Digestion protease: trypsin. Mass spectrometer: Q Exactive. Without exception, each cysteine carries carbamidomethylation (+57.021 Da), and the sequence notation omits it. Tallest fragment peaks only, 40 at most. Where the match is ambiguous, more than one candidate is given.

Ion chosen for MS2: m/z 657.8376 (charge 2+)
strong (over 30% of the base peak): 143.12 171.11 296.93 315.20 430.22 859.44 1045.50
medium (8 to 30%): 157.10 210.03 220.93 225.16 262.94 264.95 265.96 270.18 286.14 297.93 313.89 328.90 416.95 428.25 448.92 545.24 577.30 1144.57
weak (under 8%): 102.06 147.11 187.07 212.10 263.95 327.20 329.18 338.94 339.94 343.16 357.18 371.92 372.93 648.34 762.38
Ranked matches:
1. GIVGEPNAFDPAK (confidence 99%)
PTMs: none; Formula: C59H91N15O19; Theoretical neutral mass: 1313.6616 Da; Mass error: -0.7 ppm; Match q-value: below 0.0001; Order taken from the database: G1-I2, F9-D10, P11-A12
Fragment ions:
102.06: imm(E)
143.12: a2
147.11: y1
157.10: internal VG
171.11: b2
187.07: internal GE
212.10: internal PN
270.18: b3
286.14: internal VGE
315.20: y3
327.20: b4
545.24: internal PNAFD
577.30: y5
648.34: y6
762.38: y7
859.44: y8
1045.50: y10
1144.57: y11